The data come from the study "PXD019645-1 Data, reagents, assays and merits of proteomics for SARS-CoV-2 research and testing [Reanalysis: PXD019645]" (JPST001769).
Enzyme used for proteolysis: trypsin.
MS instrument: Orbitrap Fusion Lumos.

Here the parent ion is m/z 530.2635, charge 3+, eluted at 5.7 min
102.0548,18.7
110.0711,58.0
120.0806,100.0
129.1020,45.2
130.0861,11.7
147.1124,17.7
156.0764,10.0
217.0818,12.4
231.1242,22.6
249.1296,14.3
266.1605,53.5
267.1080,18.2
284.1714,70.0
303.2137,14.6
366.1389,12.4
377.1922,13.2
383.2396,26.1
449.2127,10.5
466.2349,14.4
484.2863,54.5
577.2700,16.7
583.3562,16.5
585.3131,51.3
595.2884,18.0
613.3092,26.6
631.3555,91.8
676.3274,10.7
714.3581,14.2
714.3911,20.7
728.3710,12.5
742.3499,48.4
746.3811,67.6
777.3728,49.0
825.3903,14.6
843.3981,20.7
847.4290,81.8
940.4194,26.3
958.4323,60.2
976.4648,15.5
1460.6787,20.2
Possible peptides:
#1 KHEAFETDFTVHK [0.99]
Mods: none; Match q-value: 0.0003; Order not shown by the fragments: E3-A4
Explained peaks: 120.0806 [imm. F], 631.3555 [y5], 847.4290 [y7], 284.1714 [y2], 746.3811 [y6], 958.4323 [b8], 110.0711 [imm. H], 484.2863 [y4], 266.1605 [b2], 585.3131 [a5], 742.3499 [b6], 129.1020 [y1-H2O], 613.3092 [b5], 940.4194 [b8-H2O], 383.2396 [y3], 843.3981 [b7], 1460.6787 [y12], 102.0548 [imm. E], 267.1080 [int. HE], 147.1124 [y1], 976.4648 [y8], 825.3903 [b7-H2O], 466.2349 [b4], 714.3581 [a6], 377.1922 [b3-H2O], 728.3710 [y6-H2O], 217.0818 [int. TD], 130.0861 [y1-NH3], 449.2127 [b4-NH3]